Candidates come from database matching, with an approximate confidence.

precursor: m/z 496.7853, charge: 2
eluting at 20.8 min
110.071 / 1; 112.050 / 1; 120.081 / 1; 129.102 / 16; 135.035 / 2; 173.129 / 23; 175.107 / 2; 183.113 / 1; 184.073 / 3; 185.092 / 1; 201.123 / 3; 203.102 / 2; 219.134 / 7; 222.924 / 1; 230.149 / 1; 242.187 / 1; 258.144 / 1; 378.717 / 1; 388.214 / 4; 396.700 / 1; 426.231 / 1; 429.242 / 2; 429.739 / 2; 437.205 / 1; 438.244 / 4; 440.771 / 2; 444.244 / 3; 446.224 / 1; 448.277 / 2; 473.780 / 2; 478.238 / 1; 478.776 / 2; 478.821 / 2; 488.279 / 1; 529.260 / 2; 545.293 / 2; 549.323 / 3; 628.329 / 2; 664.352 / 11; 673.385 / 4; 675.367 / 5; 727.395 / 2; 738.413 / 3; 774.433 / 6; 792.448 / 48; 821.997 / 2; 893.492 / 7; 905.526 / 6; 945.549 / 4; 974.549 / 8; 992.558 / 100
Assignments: 219.134 -> y2 +TV | 448.277 -> y4 +KT | 549.323 -> y5 +T | 664.352 -> y6 +D | 792.448 -> y7 +K | 905.526 -> y8 +L | 201.123 -> b2 +SL | 444.244 -> b4 +KD | 545.293 -> b5 +T | 673.385 -> b6 +K | 774.433 -> b7 +T | 438.244 -> b8++ +T | 388.214 -> y7-NH3++ | 183.113 -> b2-H2O | 426.231 -> b4-H2O | 378.717 -> b7-H2O++ | 429.242 -> b8-H2O++ | 429.739 -> b8-NH3++ | 173.129 -> a2 | 488.279 -> precursor-NH3++ | 992.558 -> precursor | 175.107 -> internal TT-CO | 185.092 -> internal TT-H2O | 203.102 -> internal TT | 230.149 -> internal TK | 242.187 -> internal LK | 446.224 -> internal DTKT
Peptide call: SLKDTKTTV
Confidence: 99%
Other candidates: none found
Formula: C42H77N11O16
Calculated monoisotopic mass: 991.5550 Da
Error: +1.1 ppm
Explained intensity: 77%
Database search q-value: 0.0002
Organism: Homo sapiens
Order not fixed by the main ion series: none

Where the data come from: Sample organism: Homo sapiens. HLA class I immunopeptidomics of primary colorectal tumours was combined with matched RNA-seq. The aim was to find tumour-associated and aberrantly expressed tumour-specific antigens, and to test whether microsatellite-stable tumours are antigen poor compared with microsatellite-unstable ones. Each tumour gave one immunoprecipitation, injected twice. Experimental condition: material: primary tumor tissue (colon); clinical group: colorectal adenocarcinoma; extract: HLA class I peptides (W6/32 immunoprecipitation). Data were acquired on peptides that had not been treated with a protease. Source instrument: Orbitrap Ascend.